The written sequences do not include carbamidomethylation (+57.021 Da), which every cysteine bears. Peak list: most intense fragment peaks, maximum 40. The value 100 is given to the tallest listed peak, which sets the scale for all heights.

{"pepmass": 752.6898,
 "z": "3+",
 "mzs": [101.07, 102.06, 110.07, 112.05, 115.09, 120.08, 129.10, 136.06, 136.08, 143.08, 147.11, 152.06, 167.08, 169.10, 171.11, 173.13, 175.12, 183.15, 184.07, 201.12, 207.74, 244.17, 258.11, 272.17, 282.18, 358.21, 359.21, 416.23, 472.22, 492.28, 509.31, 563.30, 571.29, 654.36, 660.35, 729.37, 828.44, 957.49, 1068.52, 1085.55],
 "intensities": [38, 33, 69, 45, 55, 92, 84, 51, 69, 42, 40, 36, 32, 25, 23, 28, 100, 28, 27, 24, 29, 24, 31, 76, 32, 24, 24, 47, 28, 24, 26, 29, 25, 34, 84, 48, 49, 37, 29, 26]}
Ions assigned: 175.12 = y1 +R, 272.17 = y2 +P, 359.21 = y3 +S, 416.23 = y4 +G, 563.30 = y5 +F, 660.35 = y6 +P, 143.08 = b2 +AA, 729.37 = y7-H3PO4, 828.44 = y8-H3PO4, 957.49 = y9-H3PO4, 1085.55 = y10-H3PO4, 115.09 = a2, 173.13 = internal TV-CO, 201.12 = internal TV, 258.11 = internal QE, 101.07 = imm(Q), 102.06 = imm(E), 120.08 = imm(F)
First choice: AAGGSTSVLETVQEVS(+79.97)PFGSPR
How sure: confident
Mods: phosphorylation on S16; Elemental formula: C93H151N26O37P; Error: +0.2 ppm; Explained intensity: 52%; Order taken from the database: G3-S16

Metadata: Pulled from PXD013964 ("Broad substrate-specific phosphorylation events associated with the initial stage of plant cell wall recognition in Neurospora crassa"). Taxon: Neurospora crassa. Sample details: strain: FGSC 2489; genotype: wild type; medium: Vogel's salts, pre-grown on 2% sucrose; treatment: D-galacturonic acid + L-rhamnose; dose: 1 mM each; time: 2 minute; extract: IMAC phosphopeptide enrichment. The mass spectrometer used for acquisition was Q Exactive.